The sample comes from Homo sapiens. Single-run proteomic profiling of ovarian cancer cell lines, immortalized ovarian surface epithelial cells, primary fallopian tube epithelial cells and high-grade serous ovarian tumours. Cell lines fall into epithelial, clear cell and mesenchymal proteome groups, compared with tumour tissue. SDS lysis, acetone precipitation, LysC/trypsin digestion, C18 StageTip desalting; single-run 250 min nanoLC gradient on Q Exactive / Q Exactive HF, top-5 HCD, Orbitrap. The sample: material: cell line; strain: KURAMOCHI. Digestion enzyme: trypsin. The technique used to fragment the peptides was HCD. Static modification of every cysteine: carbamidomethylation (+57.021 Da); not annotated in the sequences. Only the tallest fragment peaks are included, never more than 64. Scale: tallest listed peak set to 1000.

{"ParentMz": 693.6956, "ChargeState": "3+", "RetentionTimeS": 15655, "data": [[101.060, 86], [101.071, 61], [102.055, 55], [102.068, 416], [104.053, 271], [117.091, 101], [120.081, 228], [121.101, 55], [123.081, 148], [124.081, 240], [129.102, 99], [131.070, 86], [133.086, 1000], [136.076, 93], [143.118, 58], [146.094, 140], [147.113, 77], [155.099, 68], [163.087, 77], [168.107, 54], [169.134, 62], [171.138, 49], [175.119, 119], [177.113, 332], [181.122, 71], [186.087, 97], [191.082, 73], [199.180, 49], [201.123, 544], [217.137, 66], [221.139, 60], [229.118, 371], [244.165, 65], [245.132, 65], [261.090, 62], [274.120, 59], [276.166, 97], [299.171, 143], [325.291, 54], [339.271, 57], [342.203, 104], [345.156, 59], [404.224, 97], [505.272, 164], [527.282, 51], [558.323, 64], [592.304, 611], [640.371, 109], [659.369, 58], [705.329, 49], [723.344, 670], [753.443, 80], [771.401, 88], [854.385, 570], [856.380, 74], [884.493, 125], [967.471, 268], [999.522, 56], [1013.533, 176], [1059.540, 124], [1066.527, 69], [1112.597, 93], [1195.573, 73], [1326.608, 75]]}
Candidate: DLIGQILMEVLMMSTQTR, probability 0.99
PTMs: none
Elemental formula: C88H155N23O28S3
Theoretical neutral mass: 2078.0574 Da
Precursor error: +3.6 ppm
Matched intensity: 54%
Protein's organism: Homo sapiens
Measured neutral mass: 2078.065 Da
Peak labels:
101.071,Imm-Q
102.055,Imm-E
104.053,Imm-M
175.119,y1
186.087,int. GQ
201.123,a2
217.137,int. LM-CO
229.118,b2
245.132,int. LM
261.090,int. ME
276.166,y2
299.171,int. IGQ
342.203,b3
404.224,y3
505.272,y4
527.282,b5
592.304,y5
640.371,b6
705.329,y6-H2O
723.344,y6
753.443,b7
854.385,y7
884.493,b8
967.471,y8
1013.533,b9
1066.527,y9
1112.597,b10
1195.573,y10
1326.608,y11